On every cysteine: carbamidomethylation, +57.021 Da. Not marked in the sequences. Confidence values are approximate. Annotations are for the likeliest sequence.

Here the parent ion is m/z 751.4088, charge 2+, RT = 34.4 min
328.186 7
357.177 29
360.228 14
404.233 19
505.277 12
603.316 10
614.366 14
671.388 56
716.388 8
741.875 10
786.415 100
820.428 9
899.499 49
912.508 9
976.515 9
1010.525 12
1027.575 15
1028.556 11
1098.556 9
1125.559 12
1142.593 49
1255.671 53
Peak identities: 404.233 is y3 +WAK, 614.366 is y5 +PL, 671.388 is y6 +G, 786.415 is y7 +N[Deamidated], 899.499 is y8 +I, 1142.593 is y10 +DQ, 1255.671 is y11 +L, 360.228 is b3 +FVL, 603.316 is b5 +DQ, 1010.525 is y9-NH3, 1125.559 is y10-NH3, 328.186 is int. VLD, 357.177 is int. LDQ
Top candidate: FVLDQIN[Deamidated]GPLWAK, probability 0.99
Formula: C72H108N16O19
Calculated monoisotopic mass: 1500.7977 Da
Mass error: +3.6 ppm
Share of listed intensity explained: 82%
Bonds covered: 7 of 12
From protein: Uncharacterized protein (MXAN_5047, Q1D2C1)
Protein's organism: Myxococcus xanthus
Neutral mass: 1500.803 Da
Order taken from the database: F1-V2, D4-Q5, P9-L10, W11-K13

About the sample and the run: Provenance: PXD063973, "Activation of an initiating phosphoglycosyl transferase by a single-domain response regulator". organism=Myxococcus xanthus DK 1622. The sample: strain: DK1622 background; material: cells. Proteolysis: trypsin. Run on Orbitrap Exploris 480, fragmented with HCD.